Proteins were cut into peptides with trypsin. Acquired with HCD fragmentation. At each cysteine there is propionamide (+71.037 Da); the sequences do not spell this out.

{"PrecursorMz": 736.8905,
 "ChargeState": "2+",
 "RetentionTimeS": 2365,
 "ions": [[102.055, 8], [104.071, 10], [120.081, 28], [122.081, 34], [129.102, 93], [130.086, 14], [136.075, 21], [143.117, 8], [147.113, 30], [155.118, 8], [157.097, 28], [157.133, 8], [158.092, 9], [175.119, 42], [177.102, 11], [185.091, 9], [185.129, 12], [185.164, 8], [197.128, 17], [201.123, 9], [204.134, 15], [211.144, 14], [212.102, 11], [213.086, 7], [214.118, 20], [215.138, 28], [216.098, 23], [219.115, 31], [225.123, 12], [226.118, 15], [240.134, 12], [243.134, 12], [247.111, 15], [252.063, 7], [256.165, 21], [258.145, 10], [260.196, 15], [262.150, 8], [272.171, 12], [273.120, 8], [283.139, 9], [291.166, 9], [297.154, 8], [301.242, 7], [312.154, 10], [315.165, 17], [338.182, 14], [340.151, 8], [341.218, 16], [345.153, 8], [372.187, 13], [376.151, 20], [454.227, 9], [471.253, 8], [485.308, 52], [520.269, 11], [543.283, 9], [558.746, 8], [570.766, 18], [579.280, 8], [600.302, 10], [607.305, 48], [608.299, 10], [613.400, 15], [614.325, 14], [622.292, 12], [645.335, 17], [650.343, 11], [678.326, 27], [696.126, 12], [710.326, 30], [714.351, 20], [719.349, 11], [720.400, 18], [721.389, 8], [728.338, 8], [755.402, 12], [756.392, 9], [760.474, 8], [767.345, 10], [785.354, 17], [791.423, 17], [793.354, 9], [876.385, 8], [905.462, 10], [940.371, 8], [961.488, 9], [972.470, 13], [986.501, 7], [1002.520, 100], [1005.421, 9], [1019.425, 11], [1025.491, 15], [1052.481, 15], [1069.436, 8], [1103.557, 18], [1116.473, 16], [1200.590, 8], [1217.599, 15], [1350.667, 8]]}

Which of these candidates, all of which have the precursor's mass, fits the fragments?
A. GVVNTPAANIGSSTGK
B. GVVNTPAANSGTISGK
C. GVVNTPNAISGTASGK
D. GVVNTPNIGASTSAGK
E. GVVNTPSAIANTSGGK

Answer: C

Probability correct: 99%
Explained peaks: 129.10 a2 | 130.09 y1-NH3 | 147.11 y1 | 157.10 b2 | 204.13 y2 | 216.10 int ASG | 240.13 int ISG-H2O | 256.17 b3 | 258.15 int ISG | 283.14 int PNA | 291.17 y3 | 297.15 int VNT-H2O | 315.17 int VNT | 454.23 b5-NH3 | 471.25 b5 | 520.27 y6 | 543.28 y12-H2O(2+) | 600.30 y13-H2O(2+) | 607.31 y7 | 791.42 y9 | 905.46 y10 | 1002.52 y11 | 1103.56 y12 | 1200.59 y13-NH3 | 1217.60 y13